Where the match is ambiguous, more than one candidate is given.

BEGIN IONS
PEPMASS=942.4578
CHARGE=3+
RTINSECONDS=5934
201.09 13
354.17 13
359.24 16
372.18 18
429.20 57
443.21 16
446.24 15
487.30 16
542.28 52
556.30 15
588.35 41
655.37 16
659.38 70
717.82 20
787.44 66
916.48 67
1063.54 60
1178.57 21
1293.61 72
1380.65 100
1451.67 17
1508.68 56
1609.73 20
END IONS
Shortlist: {"VAEEIIFNAQTTGASN[Deamidated]DFEQATQLAR": "99%"}
Formula: C121H189N33O45; Theoretical neutral mass: 2824.3515 Da; From protein: ATP-dependent zinc metalloprotease FtsH (ftsH, A0AAX1K1F0); Organism: Streptococcus mutans; Observed mass: 2824.352 Da
Identified fragments: int(AE) (201.09), int(EEI-H2O) (354.17), y3 (359.24), int(EEI) (372.18), b4 (429.20), int(AEEI) (443.21), y4 (487.30), b5 (542.28), y5 (588.35), b6 (655.37), y6 (659.38), y13-NH3++ (717.82), y7 (787.44), b8 (916.48), y9 (1063.54), y10 (1178.57), y11 (1293.61), y12 (1380.65), y13 (1451.67), y14 (1508.68), y15 (1609.73)

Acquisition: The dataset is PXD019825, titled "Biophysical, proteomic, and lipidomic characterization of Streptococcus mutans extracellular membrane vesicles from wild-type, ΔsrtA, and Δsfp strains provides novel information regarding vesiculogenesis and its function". Biological source: Streptococcus mutans serotype C. Streptococcus mutans wild type and deletion mutants of sortase A and the 4'-phosphopantetheinyl transferase Sfp were compared. These runs are the proteomes of cytoplasmic membrane preparations from each strain. The design tests how the gene deletions change the membrane proteome. Recorded for this sample: material: cytoplasmic membrane; medium: Terleckyj defined medium; genotype: sfp deletion. Cleavage enzyme: trypsin. Measured on Q Exactive HF.